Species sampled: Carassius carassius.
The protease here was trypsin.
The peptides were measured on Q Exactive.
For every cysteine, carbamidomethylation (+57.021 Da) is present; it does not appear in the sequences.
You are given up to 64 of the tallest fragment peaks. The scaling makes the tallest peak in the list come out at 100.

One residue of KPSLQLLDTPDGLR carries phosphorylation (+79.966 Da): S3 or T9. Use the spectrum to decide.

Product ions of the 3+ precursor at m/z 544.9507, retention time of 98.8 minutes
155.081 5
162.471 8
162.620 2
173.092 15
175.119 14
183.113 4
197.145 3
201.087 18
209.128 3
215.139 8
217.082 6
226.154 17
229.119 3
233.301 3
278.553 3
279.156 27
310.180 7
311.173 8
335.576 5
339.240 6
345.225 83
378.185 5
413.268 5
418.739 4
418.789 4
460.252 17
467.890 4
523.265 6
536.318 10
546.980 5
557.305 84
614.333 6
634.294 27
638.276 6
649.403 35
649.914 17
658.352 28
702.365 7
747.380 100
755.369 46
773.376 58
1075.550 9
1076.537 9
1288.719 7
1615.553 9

The modified residue is S3: KPS[Phospho]LQLLDTPDGLR. Looking at y6+ at 658.352, b6+ at 747.380 and y7+ at 773.376, the match is with S3, not with T9.

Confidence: 99%
Identified fragments: {"175.119": "y1+", "209.128": "b2-NH3+", "217.082": "int(DT)", "226.154": "b2+", "229.119": "int(LD)", "279.156": "y5++", "345.225": "y3+", "378.185": "y7-H2O++", "460.252": "y4+", "536.318": "b5-H3PO4+", "557.305": "y5+", "634.294": "b5+", "649.403": "b6-H3PO4+", "658.352": "y6+", "747.380": "b6+", "755.369": "y7-H2O+", "773.376": "y7+", "1076.537": "b9+"}